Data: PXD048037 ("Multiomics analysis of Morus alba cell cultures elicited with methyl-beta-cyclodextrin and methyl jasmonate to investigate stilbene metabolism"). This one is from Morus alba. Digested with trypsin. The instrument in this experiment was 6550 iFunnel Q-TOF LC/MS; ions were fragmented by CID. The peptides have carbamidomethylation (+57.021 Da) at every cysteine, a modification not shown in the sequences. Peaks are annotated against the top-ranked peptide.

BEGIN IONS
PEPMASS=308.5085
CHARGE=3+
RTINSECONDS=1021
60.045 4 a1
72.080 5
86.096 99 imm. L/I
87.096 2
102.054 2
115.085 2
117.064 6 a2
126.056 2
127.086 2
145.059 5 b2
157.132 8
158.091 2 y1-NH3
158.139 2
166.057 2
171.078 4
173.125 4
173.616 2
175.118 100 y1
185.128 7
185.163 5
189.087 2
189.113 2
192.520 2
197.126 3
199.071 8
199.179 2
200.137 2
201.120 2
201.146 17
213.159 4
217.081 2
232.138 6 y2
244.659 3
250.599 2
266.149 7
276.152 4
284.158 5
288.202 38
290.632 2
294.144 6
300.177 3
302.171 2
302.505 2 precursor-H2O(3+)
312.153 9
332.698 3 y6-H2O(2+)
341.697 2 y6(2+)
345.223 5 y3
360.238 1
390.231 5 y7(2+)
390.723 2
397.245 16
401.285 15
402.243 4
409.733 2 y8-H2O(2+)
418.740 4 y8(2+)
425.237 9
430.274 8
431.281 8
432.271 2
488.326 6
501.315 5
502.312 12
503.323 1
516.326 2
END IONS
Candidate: SGPHSIIGR [probable]
Chemical formula: C39H66N14O12
Calculated mass: 922.4985 Da
Mass error: +5.6 ppm
Intensity explained: 48%
Bond coverage: 6 of 8
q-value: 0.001
Protein match: superoxide dismutase (L484_010230, W9RSS6)
Protein positions: 106-114
Observed mass: 922.504 Da
Cleavage: one end was not made by the enzyme